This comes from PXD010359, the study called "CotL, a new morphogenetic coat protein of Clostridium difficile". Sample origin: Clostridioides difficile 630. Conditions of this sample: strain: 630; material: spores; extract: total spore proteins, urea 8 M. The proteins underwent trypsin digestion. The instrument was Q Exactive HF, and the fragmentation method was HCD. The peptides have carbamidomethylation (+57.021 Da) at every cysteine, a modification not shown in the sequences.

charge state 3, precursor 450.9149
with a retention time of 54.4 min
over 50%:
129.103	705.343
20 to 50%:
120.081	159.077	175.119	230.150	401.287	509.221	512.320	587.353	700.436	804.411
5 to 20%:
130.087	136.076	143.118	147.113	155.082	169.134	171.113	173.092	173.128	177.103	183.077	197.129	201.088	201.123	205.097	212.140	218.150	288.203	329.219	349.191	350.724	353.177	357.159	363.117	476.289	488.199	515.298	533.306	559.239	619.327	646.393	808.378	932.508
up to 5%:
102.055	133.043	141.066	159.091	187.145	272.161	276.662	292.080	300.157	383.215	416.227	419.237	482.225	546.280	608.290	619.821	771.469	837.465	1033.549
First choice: LGFTKVPVCMAK
Estimated probability: 0.99
Lower-ranked matches: none
PTMs: only the fixed ones; Elemental formula: C61H103N15O15S2; Share of listed intensity explained: 49%; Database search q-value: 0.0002; Protein's organism: Clostridioides difficile; Neutral mass: 1349.723 Da
Assignments: 147.113 y(1); 218.150 y(2); 349.191 y(3); 509.221 y(4); 608.290 y(5); 705.343 y(6); 353.177 y(6)++; 804.411 y(7); 932.508 y(8); 1033.549 y(9); 619.327 y(11)++; 171.113 b(2); 646.393 b(6); 129.103 y(1)-H2O; 130.087 y(1)-NH3; 201.123 y(2)-NH3; 143.118 a(2); 329.219 int. TKV; 357.159 int. PVC; 363.117 int. CMA; 476.289 int. FTKV; 488.199 int. PVCM; 559.239 int. PVCMA; 120.081 immonium F; 133.043 immonium C(cam)